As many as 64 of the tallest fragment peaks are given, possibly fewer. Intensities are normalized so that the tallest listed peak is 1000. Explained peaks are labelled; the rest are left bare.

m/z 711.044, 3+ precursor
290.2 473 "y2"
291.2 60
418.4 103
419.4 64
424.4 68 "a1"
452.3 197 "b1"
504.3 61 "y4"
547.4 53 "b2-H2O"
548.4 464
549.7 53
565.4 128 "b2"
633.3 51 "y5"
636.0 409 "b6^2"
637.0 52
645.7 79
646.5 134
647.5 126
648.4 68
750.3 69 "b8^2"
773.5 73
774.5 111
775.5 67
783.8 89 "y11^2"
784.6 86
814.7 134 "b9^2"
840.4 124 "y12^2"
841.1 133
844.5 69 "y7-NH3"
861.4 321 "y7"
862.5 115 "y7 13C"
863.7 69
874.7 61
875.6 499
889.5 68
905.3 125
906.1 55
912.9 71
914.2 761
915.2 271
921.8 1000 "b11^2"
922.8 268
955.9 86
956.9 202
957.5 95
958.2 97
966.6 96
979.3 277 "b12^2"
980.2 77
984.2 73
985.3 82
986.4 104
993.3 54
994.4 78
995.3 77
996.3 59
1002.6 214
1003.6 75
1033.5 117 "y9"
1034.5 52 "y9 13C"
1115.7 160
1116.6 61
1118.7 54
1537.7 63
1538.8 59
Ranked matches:
- (+304.21)-FLTK(+304.21)GDNNEVDDR (prob. 99%)
Explained intensity: 40% | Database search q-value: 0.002 | Neutral mass: 2130.110 Da

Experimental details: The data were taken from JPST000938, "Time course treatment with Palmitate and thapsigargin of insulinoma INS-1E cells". The sample was obtained from Rattus rattus. Conditions of this sample: material: INS-1E insulinoma cells; strain: INS-1E. Proteins were digested with trypsin. Spectra were acquired by CID fragmentation; the instrument was LTQ Orbitrap Velos. Expect fragment mass errors of up to 0.5 m/z.